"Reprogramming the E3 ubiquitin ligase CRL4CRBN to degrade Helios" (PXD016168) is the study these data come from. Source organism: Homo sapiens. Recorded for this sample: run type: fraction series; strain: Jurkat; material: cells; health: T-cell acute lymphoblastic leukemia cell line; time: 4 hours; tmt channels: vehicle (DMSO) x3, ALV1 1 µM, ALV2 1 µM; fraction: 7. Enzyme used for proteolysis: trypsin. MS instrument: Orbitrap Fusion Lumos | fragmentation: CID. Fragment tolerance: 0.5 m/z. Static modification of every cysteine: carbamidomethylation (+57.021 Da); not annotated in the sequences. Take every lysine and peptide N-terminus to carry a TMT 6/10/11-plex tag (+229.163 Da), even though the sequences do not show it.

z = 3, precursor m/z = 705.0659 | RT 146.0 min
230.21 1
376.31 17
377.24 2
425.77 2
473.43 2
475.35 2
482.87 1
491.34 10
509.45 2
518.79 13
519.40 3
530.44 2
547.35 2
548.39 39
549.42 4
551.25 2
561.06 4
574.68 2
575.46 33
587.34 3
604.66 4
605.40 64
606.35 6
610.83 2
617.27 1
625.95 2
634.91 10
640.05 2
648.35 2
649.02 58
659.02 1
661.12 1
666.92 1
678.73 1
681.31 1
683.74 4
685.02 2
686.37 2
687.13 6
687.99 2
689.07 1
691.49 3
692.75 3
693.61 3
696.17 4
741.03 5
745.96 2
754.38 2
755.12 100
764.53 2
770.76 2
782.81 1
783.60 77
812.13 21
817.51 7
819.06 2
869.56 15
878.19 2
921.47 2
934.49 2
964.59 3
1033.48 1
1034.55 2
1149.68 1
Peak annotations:
376.31: y1 +K
491.34: y2 +D
548.39: y3 +G
605.40: y4 +G
817.51: y6 +LV
964.59: y7 +F
518.79: b9++
1149.68: b10 +L
575.46: b10++
649.02: b11++ +F
755.12: b13++ +LV
783.60: b14++ +G
812.13: b15++ +G
869.56: b16++ +D
587.34: y4-H2O
686.37: y5-H2O
519.40: b3-H2O
691.49: b5-NH3
640.05: b11-H2O++
377.24: y1 13C
549.42: y3 13C
606.35: y4 13C
Candidate: HGINGAAADLFLVGGDK
Est. probability: 99%
PTMs: only the fixed ones; Chemical formula: C89[13C]8H155N23[15N]2O27; Error: +1.2 ppm; Explained intensity: 83%; Cleavages seen: 7 of 16; From protein: Regulator of G-protein signaling 12 (RGS12, O14924); Observed mass: 2112.176 Da; Order taken from the database: H1-D9, L12-V13